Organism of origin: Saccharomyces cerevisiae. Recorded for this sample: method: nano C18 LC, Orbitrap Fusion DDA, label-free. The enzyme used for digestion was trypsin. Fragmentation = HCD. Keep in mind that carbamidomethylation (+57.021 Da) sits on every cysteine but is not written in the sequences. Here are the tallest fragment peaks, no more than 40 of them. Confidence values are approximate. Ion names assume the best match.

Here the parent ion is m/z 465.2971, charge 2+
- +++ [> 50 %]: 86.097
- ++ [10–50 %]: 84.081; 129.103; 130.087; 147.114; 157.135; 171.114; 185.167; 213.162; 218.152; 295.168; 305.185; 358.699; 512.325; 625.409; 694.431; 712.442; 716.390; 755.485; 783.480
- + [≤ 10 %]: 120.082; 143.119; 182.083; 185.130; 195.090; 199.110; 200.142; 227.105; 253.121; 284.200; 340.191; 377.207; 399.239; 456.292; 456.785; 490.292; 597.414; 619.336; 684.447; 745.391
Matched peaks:
147.114 → y1
218.152 → y2
305.185 → y3
399.239 → b3
512.325 → b4
625.409 → b5
712.442 → b6
783.480 → b7
129.103 → y1-H2O
130.087 → y1-NH3
200.142 → y2-H2O
694.431 → b6-H2O
597.414 → a5
684.447 → a6
755.485 → a7
456.292 → precursor-H2O^2
456.785 → precursor-NH3^2
84.081 → K-NH3 immonium
86.097 → L/I immonium
Shortlist: {"RLELLSAK": 0.99}
Mods: none
Theoretical neutral mass: 928.5706 Da
Precursor error: +9.8 ppm
Intensity explained: 65%
Bonds covered: 5 of 7
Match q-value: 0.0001
Source protein: Sulfite reductase [NADPH] subunit beta (MET5, P47169)
Taxon: Saccharomyces cerevisiae
Measured neutral mass: 928.580 Da